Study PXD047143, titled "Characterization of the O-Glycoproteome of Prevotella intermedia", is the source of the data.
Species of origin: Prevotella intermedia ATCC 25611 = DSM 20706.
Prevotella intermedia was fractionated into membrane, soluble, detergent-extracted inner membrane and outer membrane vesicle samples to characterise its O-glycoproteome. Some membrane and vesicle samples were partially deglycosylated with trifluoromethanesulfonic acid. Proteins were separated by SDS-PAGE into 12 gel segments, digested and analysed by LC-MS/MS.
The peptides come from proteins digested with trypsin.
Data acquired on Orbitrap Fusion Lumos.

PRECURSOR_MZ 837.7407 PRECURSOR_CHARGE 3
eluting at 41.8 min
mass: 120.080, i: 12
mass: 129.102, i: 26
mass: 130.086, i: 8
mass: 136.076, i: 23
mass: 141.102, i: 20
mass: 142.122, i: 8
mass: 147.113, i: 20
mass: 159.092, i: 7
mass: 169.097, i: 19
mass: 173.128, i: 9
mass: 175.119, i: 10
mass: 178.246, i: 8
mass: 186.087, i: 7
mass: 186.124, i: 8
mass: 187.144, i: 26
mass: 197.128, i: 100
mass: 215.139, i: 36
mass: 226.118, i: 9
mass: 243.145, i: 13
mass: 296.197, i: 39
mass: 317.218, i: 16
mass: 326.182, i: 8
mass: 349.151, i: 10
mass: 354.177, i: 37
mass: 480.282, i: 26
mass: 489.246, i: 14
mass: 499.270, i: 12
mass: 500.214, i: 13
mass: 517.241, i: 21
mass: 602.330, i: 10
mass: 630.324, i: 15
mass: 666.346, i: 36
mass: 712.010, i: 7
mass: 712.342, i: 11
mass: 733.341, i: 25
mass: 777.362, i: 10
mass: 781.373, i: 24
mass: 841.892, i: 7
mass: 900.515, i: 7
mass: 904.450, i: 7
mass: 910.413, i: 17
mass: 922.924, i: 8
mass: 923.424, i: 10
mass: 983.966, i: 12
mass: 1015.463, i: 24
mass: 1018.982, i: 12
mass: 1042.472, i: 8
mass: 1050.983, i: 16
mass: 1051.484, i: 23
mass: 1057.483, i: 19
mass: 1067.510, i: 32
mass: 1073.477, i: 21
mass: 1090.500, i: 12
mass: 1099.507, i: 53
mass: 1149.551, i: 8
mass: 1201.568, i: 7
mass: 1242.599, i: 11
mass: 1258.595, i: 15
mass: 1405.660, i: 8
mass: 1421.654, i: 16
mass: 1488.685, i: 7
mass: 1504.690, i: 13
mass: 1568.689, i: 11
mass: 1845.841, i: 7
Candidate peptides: {"ITVPAGQYIM[Dioxidation]YGKFEDGEYGIK": "probable"}
Mods: dioxidation on M10; Error: -1.5 ppm; Bonds covered: 15 of 21; Measured neutral mass: 2510.200 Da; Order not shown by the fragments: I1-T2, G6-Q7, Y8-I9, G12-K13, G17-E18, G20-I21
Fragment ions: immonium F = 120.08 | y1-H2O = 129.10 | y1-NH3 = 130.09 | immonium Y = 136.08 | internal PA-CO = 141.10 | y1 = 147.11 | internal PA = 169.10 | internal GQ = 186.09 | internal GK = 186.12 | a2 = 187.14 | b2-H2O = 197.13 | b2 = 215.14 | internal PAG = 226.12 | b3-H2O = 296.20 | y3 = 317.22 | internal GQY = 349.15 | internal PAGQ = 354.18 | y4 = 480.28 | internal PAGQY = 517.24 | internal PAGQYI = 630.32 | y6 = 666.35 | y19³⁺ = 733.34 | y7 = 781.37 | y8 = 910.41 | y15²⁺ = 922.92 | y15²⁺+i = 923.42 | y17²⁺ = 1015.46 | y18-NH3²⁺ = 1042.47 | y18²⁺ = 1050.98 | y18²⁺+i = 1051.48 | y9 = 1057.48 | y19-H2O²⁺ = 1090.50 | y19²⁺ = 1099.51 | y11 = 1242.60 | y12 = 1405.66 | y13 = 1568.69